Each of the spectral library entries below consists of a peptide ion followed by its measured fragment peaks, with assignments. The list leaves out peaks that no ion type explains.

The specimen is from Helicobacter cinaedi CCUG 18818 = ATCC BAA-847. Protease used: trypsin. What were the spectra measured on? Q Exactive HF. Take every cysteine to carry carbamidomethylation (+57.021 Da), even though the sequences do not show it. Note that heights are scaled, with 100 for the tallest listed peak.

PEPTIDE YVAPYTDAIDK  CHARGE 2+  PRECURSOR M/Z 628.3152
129.102 / 5 y1-H2O, 130.086 / 3 y1-NH3, 136.076 / 68 imm(Y), 141.102 / 7 int(AP-CO), 143.118 / 1 int(VA-CO), 147.113 / 7 y1, 169.097 / 4 int(AP), 171.113 / 2 int(VA),
187.071 / 1 int(DA), 189.087 / 5 int(TD-CO), 217.082 / 3 int(TD), 233.128 / 12 int(PY-CO), 235.144 / 100 a2, 244.131 / 1 y2-H2O, 261.123 / 7 int(PY), 262.140 / 10 y2,
263.139 / 50 b2, 288.119 / 3 int(TDA), 300.157 / 1 int(DAI), 332.161 / 2 int(APY), 334.177 / 5 b3, 344.163 / 2 int(PYT-H2O), 362.172 / 5 int(PYT), 375.224 / 5 y3,
380.146 / 2 int(YTD), 401.205 / 3 int(TDAI), 446.261 / 11 y4, 451.185 / 3 int(YTDA), 452.724 / 5 y8-H2O²⁺, 461.730 / 24 y8²⁺, 477.200 / 10 int(PYTD), 488.246 / 1 y9-H2O²⁺,
497.250 / 3 y9²⁺, 548.237 / 18 int(PYTDA), 561.289 / 8 y5, 644.328 / 2 y6-H2O, 661.319 / 7 int(PYTDAI), 662.334 / 23 y6, 825.400 / 26 y7, 904.438 / 4 y8-H2O,
922.451 / 42 y8, 975.472 / 3 y9-H2O, 993.491 / 33 y9, 1092.549 / 2 y10
Probability: 0.99

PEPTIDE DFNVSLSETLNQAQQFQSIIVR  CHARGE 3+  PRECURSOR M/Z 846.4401
101.071 / 9 imm(Q), 120.081 / 36 imm(F), 173.129 / 7 int(SL-CO), 175.119 / 50 y1, 186.124 / 26 int(NV-CO), 187.144 / 6 int(TL-CO), 200.103 / 9 int(QA), 201.124 / 12 int(SL),
214.119 / 11 int(NV), 215.138 / 6 int(TL), 217.082 / 8 int(SE), 228.134 / 5 int(LN), 235.108 / 100 a2, 243.109 / 21 int(NQ), 257.161 / 7 y2-NH3, 262.118 / 20 int(FN),
263.102 / 55 b2, 274.187 / 36 y2, 276.134 / 5 int(QF), 300.119 / 14 int(SET-H2O), 314.147 / 11 int(NQA), 318.129 / 16 int(SET), 328.161 / 7 int(QAQ), 329.184 / 5 int(TLN),
349.151 / 7 a3, 356.193 / 6 int(LNQ), 359.133 / 10 b3-H2O, 377.146 / 94 b3, 387.271 / 58 y3, 448.219 / 13 a4, 457.239 / 5 int(TLNQ), 476.214 / 21 b4,
486.784 / 7 y8-H2O²⁺, 500.354 / 20 y4, 545.238 / 15 b5-H2O, 550.811 / 7 y9-H2O²⁺, 563.247 / 14 b5, 587.388 / 66 y5, 658.323 / 17 b6-H2O, 676.329 / 6 b6,
698.424 / 8 y6-NH3, 715.447 / 60 y6, 745.358 / 7 b7-H2O, 862.515 / 91 y7, 973.549 / 15 y8-NH3, 990.573 / 80 y8, 1100.618 / 5 y9-H2O, 1101.608 / 25 y9-NH3,
1118.631 / 93 y9, 1172.637 / 9 y10-NH3, 1189.672 / 65 y10, 1300.700 / 9 y11-NH3, 1317.732 / 20 y11, 1431.762 / 23 y12
Probability: 0.99